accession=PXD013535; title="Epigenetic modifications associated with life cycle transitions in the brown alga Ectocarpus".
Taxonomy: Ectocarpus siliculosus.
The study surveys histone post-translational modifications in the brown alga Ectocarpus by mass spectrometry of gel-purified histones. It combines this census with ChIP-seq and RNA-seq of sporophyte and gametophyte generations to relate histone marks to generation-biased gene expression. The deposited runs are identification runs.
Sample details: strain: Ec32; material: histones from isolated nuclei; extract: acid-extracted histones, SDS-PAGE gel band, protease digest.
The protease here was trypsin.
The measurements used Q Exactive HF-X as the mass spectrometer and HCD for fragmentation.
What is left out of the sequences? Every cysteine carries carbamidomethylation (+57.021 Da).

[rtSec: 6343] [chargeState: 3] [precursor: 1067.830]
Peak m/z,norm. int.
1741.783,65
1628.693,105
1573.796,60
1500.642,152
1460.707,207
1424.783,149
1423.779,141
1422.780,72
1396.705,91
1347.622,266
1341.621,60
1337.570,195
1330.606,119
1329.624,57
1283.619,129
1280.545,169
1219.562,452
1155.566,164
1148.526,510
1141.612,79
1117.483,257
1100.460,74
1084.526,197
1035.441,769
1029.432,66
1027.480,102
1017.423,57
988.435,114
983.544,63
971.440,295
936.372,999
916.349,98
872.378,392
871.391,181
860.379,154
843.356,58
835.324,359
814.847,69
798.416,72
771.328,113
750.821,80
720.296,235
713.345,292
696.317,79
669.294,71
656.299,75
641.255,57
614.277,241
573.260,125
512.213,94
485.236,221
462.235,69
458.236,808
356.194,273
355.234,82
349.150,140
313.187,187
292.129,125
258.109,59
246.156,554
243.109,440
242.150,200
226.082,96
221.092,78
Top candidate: NQLEEVM[Oxidation]QEYGYQILQALVTDM[Oxidation]DPDAR (0.99)
Mods: oxidation on M7 and oxidation on M22; Elemental formula: C136H213N35O50S2; Share of listed intensity explained: 89%; From protein: Flagellar associated protein (Esi_0126_0019, D8LDT0); Protein positions: 198-224; Order not fixed by the main ion series: N1-Q2, P24-D25, A26-R27
Fragment assignments: 221.09 (internal YG) | 226.08 (b2-17) | 242.15 (internal QL) | 243.11 (b2) | 246.16 (y2) | 258.11 (internal QE) | 292.13 (internal YQ) | 313.19 (internal LQA) | 349.15 (internal GYQ) | 355.23 (internal QIL) | 356.19 (b3) | 458.24 (y4) | 462.24 (internal GYQI) | 485.24 (b4) | 512.21 (internal YGYQ) | 573.26 (y5) | 614.28 (b5) | 656.30 (y6-64) | 696.32 (b6-17) | 713.35 (b6) | 720.30 (y6) | 771.33 (y7-64) | 835.32 (y7) | 843.36 (b7-17) | 860.38 (b7) | 872.38 (y8-64) | 936.37 (y8) | 971.44 (y9-64) | 988.44 (b8) | 1017.42 (y9-18) | 1035.44 (y9) | 1084.53 (y10-64) | 1100.46 (b9-17) | 1117.48 (b9) | 1148.53 (y10) | 1155.57 (y11-64) | 1219.56 (y11) | 1280.55 (b10) | 1283.62 (y12-64) | 1330.61 (y12-17) | 1337.57 (b11) | 1347.62 (y12) | 1396.71 (y13-64) | 1460.71 (y13) | 1500.64 (b12) | 1573.80 (y14) | 1628.69 (b13) | 1741.78 (b14)